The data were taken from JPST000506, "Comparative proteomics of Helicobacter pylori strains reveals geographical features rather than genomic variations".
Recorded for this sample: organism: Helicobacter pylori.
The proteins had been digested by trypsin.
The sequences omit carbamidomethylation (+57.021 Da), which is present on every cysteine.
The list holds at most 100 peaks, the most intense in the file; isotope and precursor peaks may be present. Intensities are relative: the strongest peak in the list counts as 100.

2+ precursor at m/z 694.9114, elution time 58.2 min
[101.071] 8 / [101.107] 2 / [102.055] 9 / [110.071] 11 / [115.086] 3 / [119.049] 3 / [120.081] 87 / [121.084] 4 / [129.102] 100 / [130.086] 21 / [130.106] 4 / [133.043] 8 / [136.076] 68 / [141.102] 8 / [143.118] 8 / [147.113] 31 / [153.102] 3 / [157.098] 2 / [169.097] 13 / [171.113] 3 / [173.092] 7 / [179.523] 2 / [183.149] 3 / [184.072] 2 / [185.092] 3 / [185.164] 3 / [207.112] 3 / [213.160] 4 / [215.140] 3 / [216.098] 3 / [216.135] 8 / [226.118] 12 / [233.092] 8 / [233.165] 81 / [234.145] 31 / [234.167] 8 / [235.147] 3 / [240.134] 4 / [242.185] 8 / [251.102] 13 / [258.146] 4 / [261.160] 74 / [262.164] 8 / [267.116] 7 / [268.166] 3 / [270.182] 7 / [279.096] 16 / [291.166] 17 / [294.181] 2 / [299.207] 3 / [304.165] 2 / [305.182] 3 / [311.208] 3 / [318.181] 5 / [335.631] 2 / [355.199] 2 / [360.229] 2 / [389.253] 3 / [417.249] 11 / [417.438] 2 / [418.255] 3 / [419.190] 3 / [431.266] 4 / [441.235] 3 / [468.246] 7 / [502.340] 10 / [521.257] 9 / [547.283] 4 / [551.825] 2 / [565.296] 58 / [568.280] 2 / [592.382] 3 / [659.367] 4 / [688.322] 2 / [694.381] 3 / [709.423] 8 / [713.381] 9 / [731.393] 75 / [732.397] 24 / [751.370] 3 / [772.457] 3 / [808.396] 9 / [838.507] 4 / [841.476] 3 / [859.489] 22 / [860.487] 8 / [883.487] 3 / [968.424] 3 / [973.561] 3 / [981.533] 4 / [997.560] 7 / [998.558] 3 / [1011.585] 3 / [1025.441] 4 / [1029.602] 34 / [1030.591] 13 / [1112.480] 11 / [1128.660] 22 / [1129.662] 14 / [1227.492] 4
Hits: {"FLVGLKPLTEGSK": 0.99}
Formula: C65H109N15O18
Theoretical neutral mass: 1387.8075 Da
Error: +0.5 ppm
Intensity explained: 65%
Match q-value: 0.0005
Observed mass: 1387.808 Da
Residues whose order the peaks leave open: F1-L2, P7-L8, T9-E10
Peaks accounted for: imm. K at 101.107; imm. E at 102.055; imm. F at 120.081; imm. F M+1 at 121.084; y1-H2O at 129.102; y1-NH3 at 130.086; y1-H2O M+1 at 130.106; internal GL-CO at 143.118; y1 at 147.113; internal VG at 157.098; internal GL at 171.113; internal LV-CO at 185.164; internal LV at 213.160; internal LT at 215.140; y2-H2O at 216.135; a2 at 233.165; y2 at 234.145; a2 M+1 at 234.167; y2 M+1 at 235.147; internal LK at 242.185; b2 at 261.160; b2 M+1 at 262.164; internal LVG at 270.182; y3 at 291.166; internal GLK at 299.207; b3 at 360.229; a4 at 389.253; b4 at 417.249; b4 M+1 at 418.255; internal PLTE at 441.235; y5 at 521.257; y7-H2O at 713.381; y7 at 731.393; y7 M+1 at 732.397; y8-H2O at 841.476; y8 at 859.489; y8 M+1 at 860.487; y10-H2O at 1011.585; y10 at 1029.602; y11 at 1128.660; y11 M+1 at 1129.662